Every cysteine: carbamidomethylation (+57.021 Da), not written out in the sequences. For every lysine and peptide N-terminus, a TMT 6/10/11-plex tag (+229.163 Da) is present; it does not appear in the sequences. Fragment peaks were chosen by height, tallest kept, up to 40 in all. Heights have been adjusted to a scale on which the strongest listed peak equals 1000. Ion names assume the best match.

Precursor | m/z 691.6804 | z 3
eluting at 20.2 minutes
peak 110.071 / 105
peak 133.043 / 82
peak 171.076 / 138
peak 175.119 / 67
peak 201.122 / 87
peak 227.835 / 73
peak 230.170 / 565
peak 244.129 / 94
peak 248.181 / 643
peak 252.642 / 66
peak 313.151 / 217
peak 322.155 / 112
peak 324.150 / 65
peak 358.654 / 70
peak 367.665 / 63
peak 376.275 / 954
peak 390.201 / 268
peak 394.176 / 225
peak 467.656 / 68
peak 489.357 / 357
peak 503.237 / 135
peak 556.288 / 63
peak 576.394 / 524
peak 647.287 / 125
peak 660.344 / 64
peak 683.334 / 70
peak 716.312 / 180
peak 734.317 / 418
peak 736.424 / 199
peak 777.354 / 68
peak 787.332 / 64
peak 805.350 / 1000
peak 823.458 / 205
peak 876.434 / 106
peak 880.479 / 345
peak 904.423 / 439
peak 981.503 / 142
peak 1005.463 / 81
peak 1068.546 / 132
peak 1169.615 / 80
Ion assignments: 376.275 is y1+; 489.357 is y2+; 576.394 is y3+; 736.424 is y4+; 823.458 is y5+; 880.479 is y6+; 1068.546 is y8+; 1169.615 is y9+; 390.201 is b1+; 647.287 is b3+; 734.317 is b4+; 805.350 is b5+; 904.423 is b6+; 1005.463 is b7+; 716.312 is b4-H2O+; 787.332 is b5-H2O+; 876.434 is a6+; 201.122 is internal VT; 133.043 is imm. C(cam); 230.170 is tag ion
Candidate peptides:
1. CPCSAVTSTGSCSIK 0.99
Monoisotopic mass: 2072.0106 Da
Intensity explained: 71%
Cleavages seen: 12 of 14
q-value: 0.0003
Protein match: Multiple epidermal growth factor-like domains protein 9 (MEGF9, Q9H1U4)
Location: 349-363
Species: Homo sapiens
Neutral mass: 2072.019 Da

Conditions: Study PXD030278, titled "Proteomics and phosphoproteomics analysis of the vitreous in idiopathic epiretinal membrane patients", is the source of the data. The specimen is from Homo sapiens. Vitreous lysed with protease and phosphatase inhibitors, acetone-precipitated, trypsin-digested, TMT-labelled, high-pH RP fractionated into 9 fractions, IMAC phosphopeptide enrichment; nanoLC-MS/MS on Orbitrap Exploris 480 with FAIMS, DDA HCD. Sample details: material: vitreous humor. Proteins were digested with trypsin. MS2 spectra: HCD, acquired on Orbitrap Exploris 480.